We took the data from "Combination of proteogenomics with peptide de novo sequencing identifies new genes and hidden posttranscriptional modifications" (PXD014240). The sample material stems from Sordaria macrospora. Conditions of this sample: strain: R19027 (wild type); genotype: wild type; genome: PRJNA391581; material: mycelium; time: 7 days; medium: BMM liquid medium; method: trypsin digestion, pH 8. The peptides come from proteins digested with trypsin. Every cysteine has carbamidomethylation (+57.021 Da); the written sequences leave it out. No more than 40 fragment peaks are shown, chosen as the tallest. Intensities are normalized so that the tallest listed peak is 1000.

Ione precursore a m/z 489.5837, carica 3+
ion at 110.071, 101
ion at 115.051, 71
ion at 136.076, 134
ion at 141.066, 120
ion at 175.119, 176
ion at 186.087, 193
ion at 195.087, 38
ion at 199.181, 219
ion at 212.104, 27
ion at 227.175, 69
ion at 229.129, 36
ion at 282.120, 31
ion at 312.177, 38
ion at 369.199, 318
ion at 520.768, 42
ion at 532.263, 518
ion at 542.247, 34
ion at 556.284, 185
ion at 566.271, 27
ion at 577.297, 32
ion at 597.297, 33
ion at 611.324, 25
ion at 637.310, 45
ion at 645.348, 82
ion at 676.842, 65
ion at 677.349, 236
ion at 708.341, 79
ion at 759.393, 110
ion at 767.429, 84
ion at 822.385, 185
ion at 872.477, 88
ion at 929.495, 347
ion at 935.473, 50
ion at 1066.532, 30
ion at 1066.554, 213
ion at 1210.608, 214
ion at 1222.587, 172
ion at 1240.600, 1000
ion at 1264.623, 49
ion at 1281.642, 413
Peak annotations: y1 +R at 175.119, y2 +H at 312.177, y3 +G at 369.199, y4 +Y at 532.263, y5 +I at 645.348, y6 +N at 759.393, y7 +L at 872.477, y8 +G at 929.495, y9 +H at 1066.554, y10 2+ +S at 577.297, y11 +G at 1210.608, y12 +A at 1281.642, y13 2+ +A at 676.842, b2 +GG at 115.051, b3 +A at 186.087, b9 at 708.341, b10 +N at 822.385, b11 +I at 935.473, y11-NH3 2+ at 597.297, y12-NH3 at 1264.623, internal HG at 195.087, internal GSH at 282.120, imm H at 110.071, imm Y at 136.076
Proposed peptides:
1. GGAAGSHGLNIYGHR - 90%
Observed mass: 1465.729 Da | Order not shown by the fragments: none